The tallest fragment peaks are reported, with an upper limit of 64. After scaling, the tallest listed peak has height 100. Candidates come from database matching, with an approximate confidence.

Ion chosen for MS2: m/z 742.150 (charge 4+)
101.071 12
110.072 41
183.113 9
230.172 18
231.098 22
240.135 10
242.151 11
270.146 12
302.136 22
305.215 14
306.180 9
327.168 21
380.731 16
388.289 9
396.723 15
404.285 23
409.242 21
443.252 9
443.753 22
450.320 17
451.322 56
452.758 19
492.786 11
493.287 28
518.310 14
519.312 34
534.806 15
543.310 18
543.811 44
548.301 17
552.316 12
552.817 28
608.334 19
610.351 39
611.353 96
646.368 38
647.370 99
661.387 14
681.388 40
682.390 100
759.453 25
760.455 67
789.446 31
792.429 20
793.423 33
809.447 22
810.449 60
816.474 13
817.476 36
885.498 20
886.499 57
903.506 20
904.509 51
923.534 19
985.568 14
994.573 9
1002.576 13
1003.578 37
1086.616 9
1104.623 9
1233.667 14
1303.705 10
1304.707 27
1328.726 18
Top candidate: [TMTpro]-ENLQHWSYFEK[TMTpro]EWEK[TMTpro]
Match confidence: probable
PTMs: a TMTpro tag on the N-terminus, a TMTpro tag on K11 and a TMTpro tag on K15
Elemental formula: C120[13C]21H204N26[15N]6O37
Calculated mass: 2964.5592 Da
From protein: ADP-ribosylhydrolase ARH1 (Adprh, P54923)
Residues: 220-234
Organism: Mus musculus
Order not shown by the fragments: E1-N2, H5-E14
Fragment annotation: imm(Q) (101.071), imm(H) (110.072), whole tag (305.215), y1 (451.322), b2 (548.301), b3 (661.387), b4 (789.446)
Another precursor seems to contribute: [TMTpro]-VNQIGSVTEAIQAC[Carbamidomethyl]K[TMTpro], 3+, precursor 742.75. Ions: y2 (611.353), y3 (682.390), y4 (810.449), y5 (923.534), y6 (994.573)

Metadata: Sample from Mus musculus. Chronic restraint stress was used to model depression in mice, and proteins of the medial prefrontal cortex were compared between stressed and control mice by TMT-labelled quantitative proteomics. Differential proteins were analysed for functional enrichment, pointing to synaptic function, autophagy and Wnt2b/beta-catenin signalling. Experimental condition: material: medial prefrontal cortex. The protease here was trypsin. Instrument for these spectra: Orbitrap Fusion Lumos.